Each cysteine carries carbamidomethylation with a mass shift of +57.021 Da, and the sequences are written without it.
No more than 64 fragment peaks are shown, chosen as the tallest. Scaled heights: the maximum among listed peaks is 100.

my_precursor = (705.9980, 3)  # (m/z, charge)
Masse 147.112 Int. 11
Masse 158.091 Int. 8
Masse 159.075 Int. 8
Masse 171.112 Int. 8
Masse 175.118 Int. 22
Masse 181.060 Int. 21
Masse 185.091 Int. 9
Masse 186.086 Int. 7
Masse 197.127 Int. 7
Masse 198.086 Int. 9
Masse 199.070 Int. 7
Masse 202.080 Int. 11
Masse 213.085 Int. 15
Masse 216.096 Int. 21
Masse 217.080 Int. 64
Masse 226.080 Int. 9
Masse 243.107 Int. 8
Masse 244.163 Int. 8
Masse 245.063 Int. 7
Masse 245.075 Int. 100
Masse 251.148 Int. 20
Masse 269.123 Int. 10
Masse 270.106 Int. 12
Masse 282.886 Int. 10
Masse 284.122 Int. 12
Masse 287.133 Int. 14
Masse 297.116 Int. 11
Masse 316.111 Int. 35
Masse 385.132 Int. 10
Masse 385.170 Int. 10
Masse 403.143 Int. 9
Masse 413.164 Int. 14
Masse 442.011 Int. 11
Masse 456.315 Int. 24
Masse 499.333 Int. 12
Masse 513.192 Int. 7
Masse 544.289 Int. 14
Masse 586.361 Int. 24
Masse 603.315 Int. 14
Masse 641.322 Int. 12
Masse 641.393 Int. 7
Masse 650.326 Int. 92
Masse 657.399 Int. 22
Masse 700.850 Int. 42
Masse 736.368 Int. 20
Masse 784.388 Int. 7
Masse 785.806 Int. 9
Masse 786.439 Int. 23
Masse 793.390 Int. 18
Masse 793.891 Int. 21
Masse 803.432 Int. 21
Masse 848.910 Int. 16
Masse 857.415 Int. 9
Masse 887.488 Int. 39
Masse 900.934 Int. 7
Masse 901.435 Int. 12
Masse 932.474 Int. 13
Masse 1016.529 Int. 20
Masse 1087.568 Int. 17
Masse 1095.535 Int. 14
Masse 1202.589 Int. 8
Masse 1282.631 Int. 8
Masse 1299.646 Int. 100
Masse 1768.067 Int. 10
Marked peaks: 158.091 (y1-NH3); 159.075 (AS internal); 175.118 (y1); 185.091 (SP internal); 186.086 (NA internal); 197.127 (PV internal); 198.086 (SQ-H2O internal); 213.085 (PD internal); 216.096 (SQ internal); 217.080 (a2); 243.107 (QN internal); 245.075 (b2); 269.123 (ASQ-H2O internal); 284.122 (PDA internal); 287.133 (ASQ internal); 316.111 (b3); 385.132 (b4-H2O); 385.170 (ATPD internal); 403.143 (b4); 413.164 (PDAE internal); 499.333 (y4); 513.192 (b5-H2O); 544.289 (y10++); 586.361 (y5); 641.322 (y12-H2O++); 650.326 (y12++); 657.399 (y6); 700.850 (y13++); 736.368 (y14++); 784.388 (y15-H2O++); 786.439 (y7); 793.390 (y15++); 793.891 (y15++ 13C); 848.910 (y16-NH3++); 857.415 (y16++); 887.488 (y8); 900.934 (y17++); 901.435 (y17++ 13C); 1016.529 (y9); 1087.568 (y10); 1202.589 (y11); 1299.646 (y12)
Best match: DEASQNATPDAETEASPVKR (very strong, 99%)
Mods: none; Intensity explained: 78%; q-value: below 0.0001; Protein: PDS5 cohesin associated factor A (PDS5A, A0A671TFZ7); Location: 1207-1226; Neutral mass: 2114.972 Da; Stretches of unproven order: D1-E2, P17-K19
Likely co-fragmented peptide: NSNYESIQQTAR [z=2] - 202.080 (b2); 603.315 (y5); 803.432 (y7); 932.474 (y8); 1095.535 (y9)

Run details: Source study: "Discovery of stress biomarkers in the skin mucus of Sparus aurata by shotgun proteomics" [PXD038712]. Organism: Sparus aurata. enzyme=trypsin. Tandem mass spectra were obtained on Q Exactive.